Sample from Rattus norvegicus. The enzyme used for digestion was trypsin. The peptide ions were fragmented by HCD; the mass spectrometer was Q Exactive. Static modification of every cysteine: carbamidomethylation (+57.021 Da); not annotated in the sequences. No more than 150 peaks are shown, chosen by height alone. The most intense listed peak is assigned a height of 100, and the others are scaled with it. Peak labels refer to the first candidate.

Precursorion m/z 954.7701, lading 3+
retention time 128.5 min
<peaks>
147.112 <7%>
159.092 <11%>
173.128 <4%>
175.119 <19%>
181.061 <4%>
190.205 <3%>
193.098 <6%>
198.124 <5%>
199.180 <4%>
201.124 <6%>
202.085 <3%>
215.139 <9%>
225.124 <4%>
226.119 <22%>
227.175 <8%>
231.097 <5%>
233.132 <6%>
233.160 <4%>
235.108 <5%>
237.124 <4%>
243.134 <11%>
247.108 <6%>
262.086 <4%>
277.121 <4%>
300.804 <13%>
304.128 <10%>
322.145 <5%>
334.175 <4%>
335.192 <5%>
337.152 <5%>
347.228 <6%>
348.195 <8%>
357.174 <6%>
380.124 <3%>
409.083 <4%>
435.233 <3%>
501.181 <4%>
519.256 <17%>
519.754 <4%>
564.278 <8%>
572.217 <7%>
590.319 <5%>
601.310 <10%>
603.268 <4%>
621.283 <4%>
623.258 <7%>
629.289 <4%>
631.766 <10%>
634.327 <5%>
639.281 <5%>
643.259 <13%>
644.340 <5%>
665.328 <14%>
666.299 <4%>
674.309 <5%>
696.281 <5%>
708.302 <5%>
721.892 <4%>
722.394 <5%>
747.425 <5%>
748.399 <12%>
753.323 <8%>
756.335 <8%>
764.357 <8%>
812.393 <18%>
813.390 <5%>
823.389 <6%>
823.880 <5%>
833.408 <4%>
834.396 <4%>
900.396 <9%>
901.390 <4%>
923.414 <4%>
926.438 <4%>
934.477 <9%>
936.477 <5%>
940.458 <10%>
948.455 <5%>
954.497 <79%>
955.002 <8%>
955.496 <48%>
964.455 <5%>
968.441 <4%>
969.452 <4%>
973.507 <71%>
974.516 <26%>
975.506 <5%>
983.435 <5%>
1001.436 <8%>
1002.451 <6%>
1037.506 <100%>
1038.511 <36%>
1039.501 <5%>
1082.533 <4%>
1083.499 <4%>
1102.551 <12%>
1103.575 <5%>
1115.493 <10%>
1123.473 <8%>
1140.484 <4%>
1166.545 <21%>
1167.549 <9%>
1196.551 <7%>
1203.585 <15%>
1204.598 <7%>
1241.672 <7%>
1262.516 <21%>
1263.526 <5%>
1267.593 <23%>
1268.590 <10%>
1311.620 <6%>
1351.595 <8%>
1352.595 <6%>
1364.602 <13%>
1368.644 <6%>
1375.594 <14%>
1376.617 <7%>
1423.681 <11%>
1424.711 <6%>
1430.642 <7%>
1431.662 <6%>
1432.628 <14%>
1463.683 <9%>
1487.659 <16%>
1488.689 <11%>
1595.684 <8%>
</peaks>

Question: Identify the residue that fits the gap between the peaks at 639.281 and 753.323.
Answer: The spacing comes out at 114.042. That corresponds to asparagine (N), residue mass 114.043.

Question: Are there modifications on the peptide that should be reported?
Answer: Modified: yes (oxidation on M10 and oxidation on M22).

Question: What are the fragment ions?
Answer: 175.119: y1, 435.233: y3, 564.278: y4, 665.328: y5, 812.393: y6, 940.458: y7, 1037.506: y8, 519.256: y8++, 1166.545: y9, 1267.593: y10, 1430.642: y11, 1487.659: y12, 639.281: b5, 753.323: b6, 900.396: b7, 1001.436: b8, 1115.493: b9, 1262.516: b10, 631.766: b10++, 1375.594: b11, 1432.628: b12, 1595.684: b13, 748.399: y6-CH4SO, 923.414: y7-NH3, 973.507: y8-CH4SO, 1102.551: y9-CH4SO, 1423.681: y12-CH4SO, 621.283: b5-H2O, 983.435: b8-H2O, 623.258: b10-NH3++, 708.302: b12-NH3++, 201.124: a2, 198.124: PQ-CO internal, 215.139: EL-CO internal, 225.124: EL-H2O internal, 226.119: PQ internal, 231.097: TE internal, 243.134: EL internal, 262.086: NM[Oxidation] internal, 334.175: LGY internal, 159.092: imm(W), 519.754: y8++ isotope, 813.390: y6 isotope, 974.516: y8-CH4SO isotope, 1038.511: y8 isotope, 1167.549: y9 isotope, 1263.526: b10 isotope, 1268.590: y10 isotope

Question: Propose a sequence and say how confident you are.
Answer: LDWSHNFTNM[Oxidation]LGYTEPQFTELM[Oxidation]R - almost certain

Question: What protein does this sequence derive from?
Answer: Citrate synthase (rCG_42519, A6KSC0), residues 234 to 256; the same sequence is also encoded elsewhere (other genes: 1).